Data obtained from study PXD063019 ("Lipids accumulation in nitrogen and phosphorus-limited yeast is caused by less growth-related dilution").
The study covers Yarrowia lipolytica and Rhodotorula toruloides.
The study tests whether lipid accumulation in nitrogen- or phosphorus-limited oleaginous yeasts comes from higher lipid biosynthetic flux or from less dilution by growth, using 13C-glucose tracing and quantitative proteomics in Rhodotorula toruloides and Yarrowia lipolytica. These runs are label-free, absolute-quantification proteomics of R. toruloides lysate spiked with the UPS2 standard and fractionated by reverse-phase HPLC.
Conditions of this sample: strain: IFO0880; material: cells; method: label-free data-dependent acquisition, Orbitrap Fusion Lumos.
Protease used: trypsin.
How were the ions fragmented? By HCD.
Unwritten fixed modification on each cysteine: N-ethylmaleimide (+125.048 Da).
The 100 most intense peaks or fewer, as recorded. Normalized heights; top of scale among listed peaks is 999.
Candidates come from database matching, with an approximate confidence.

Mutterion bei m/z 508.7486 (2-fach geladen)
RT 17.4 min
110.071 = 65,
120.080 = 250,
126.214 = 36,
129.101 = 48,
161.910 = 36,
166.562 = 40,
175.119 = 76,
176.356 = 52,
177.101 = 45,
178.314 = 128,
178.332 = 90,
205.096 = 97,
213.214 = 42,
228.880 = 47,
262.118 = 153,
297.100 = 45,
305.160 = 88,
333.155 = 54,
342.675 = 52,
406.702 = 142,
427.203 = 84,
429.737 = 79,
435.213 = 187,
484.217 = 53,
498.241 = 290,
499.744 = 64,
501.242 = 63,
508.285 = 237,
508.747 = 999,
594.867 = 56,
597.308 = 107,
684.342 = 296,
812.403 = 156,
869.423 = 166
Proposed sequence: FGGASVAHDR (confident, 99%)
Chemical formula: C43H65N15O14
Error: -0.9 ppm
Matched intensity: 78%
Bonds covered: 8 of 9
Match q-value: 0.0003
Order not shown by the fragments: H8-D9
Fragment annotation: 110.071 [imm. H] | 120.080 [imm. F] | 175.119 [y_1] | 177.101 [a_2] | 205.096 [b_2] | 262.118 [b_3] | 305.160 [a_4] | 333.155 [b_4] | 342.675 [y_6++] | 406.702 [y_8++] | 427.203 [y_3] | 435.213 [y_9++] | 498.241 [y_4] | 499.744 [precursor-H2O++] | 501.242 [b_6-H2O] | 508.747 [precursor++] | 597.308 [y_5] | 684.342 [y_6] | 812.403 [y_8] | 869.423 [y_9]